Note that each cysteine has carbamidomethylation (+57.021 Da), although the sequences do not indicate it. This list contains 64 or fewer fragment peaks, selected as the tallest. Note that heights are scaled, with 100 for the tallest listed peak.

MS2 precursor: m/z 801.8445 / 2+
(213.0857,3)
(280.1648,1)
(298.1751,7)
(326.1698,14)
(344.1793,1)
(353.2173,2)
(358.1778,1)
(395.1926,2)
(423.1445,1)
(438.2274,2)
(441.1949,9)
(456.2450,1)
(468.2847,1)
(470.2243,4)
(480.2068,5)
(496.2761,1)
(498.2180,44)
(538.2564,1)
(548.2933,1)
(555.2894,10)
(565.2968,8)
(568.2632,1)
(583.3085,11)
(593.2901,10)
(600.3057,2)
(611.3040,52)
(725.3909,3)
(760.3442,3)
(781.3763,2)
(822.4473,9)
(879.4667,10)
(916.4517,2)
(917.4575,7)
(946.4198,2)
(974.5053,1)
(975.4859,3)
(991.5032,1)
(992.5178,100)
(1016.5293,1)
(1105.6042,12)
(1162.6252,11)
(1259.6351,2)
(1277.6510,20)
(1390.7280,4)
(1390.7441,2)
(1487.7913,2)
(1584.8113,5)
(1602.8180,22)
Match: YSGYWWCPQAER, 90%
PTMs: only the fixed ones | Intensity explained: 2% | Backbone bonds with an ion: 3 of 11 | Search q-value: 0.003 | Protein match: Dipeptidyl peptidase 8 (Dpp8, Q80YA7) | Species: Mus musculus | Residues whose order the peaks leave open: Y1-W5, P8-R12
Annotation: {"600.3057": "y5", "760.3442": "y6", "946.4198": "y7", "358.1778": "y3-NH3"}

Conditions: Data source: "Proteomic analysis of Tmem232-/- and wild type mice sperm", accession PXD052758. The sample was sourced from Mus musculus. Recorded for this sample: material: sperm from caudal epididymis; time: 8 weeks old; multiplexed genotypes: Tmem232 knockout and wild type. Digestion was done with trypsin. Measured on timsTOF Pro. Where isotope peaks gave a fragment's charge, it was converted to its singly charged m/z.